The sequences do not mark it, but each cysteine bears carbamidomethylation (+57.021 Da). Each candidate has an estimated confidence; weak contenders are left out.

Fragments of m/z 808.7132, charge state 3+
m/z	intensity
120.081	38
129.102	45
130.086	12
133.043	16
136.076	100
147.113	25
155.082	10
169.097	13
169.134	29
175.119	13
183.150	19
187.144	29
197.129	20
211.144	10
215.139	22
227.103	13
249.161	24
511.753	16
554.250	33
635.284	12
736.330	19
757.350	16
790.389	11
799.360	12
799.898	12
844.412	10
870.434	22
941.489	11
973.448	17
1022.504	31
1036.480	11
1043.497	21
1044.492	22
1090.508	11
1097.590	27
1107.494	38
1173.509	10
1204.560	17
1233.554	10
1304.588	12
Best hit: MHGINGFLYGNLPGLSM[Oxidation]CQGNK (very likely, 90%)
Formula: C104H162N30O31S3
Theoretical neutral mass: 2423.1184 Da
Backbone bonds with an ion: 6 of 21
Organism: Dicentrarchus labrax
Observed mass: 2423.118 Da
Marked peaks:
120.081: immonium F
129.102: y_1-H2O
130.086: y_1-NH3
133.043: immonium C(cam)
136.076: immonium Y
147.113: y_1
554.250: y_10(2+)
757.350: b_7
870.434: b_8
1043.497: y_10-CH4SO
1044.492: y_10-CH4SO+i
1090.508: b_10
1107.494: y_10
1204.560: b_11
Likely interfering peptide: RFVYDYEAETLNSVTGAMDNK, 3+, precursor 808.38. Ions: y_6 635.284, y_7 736.330, b_7 973.448, y_10 1036.480

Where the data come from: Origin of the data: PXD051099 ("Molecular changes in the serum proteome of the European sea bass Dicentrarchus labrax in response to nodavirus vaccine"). organism=Dicentrarchus labrax. Conditions of this sample: material: blood serum. Enzyme used for proteolysis: trypsin. What were the spectra measured on? Orbitrap Exploris 480.